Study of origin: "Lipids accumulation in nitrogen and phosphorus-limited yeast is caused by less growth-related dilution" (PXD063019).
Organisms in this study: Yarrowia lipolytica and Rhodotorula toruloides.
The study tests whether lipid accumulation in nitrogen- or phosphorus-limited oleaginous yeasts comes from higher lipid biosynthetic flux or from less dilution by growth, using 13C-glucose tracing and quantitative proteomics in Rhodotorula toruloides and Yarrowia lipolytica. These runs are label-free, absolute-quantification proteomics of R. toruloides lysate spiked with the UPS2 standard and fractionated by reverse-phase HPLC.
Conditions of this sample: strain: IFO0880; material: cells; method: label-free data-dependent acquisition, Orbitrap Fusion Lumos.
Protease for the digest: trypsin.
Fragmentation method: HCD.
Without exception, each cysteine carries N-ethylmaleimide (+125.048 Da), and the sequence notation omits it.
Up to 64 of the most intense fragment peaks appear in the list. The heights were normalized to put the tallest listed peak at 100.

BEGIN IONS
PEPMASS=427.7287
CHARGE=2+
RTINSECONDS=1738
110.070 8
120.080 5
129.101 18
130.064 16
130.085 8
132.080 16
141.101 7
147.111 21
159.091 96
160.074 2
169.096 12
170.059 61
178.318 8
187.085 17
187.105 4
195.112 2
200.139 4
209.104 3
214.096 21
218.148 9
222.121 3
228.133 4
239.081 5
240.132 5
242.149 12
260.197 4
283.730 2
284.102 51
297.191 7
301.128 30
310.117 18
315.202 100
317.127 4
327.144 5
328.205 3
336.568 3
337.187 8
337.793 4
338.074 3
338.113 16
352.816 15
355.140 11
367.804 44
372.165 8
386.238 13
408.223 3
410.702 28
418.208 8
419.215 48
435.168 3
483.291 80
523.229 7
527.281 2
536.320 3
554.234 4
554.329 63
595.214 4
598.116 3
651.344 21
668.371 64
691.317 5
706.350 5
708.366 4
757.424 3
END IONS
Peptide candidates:
1) WNAPAPAK [very high, 99%]
Mods: none
Chemical formula: C40H59N11O10
Monoisotopic mass: 853.4446 Da
Precursor mass error: -2.1 ppm
Bonds covered: 7 of 7
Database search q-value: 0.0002
Neutral mass: 853.443 Da
Order taken from the database: none
Fragment ions: 147.111 (y1); 218.148 (y2); 315.202 (y3); 386.238 (y4); 483.291 (y5); 242.149 (y5 2+); 554.329 (y6); 668.371 (y7); 301.128 (b2); 372.165 (b3); 129.101 (y1-H2O); 130.085 (y1-NH3); 200.139 (y2-H2O); 297.191 (y3-H2O); 651.344 (y7-NH3); 284.102 (b2-NH3); 355.140 (b3-NH3); 523.229 (b5-NH3); 691.317 (b7-NH3); 419.215 (precursor-NH3 2+); 141.101 (int(AP-CO)); 169.096 (int(AP)); 240.132 (int(APA)); 337.187 (int(APAP)); 159.091 (imm W)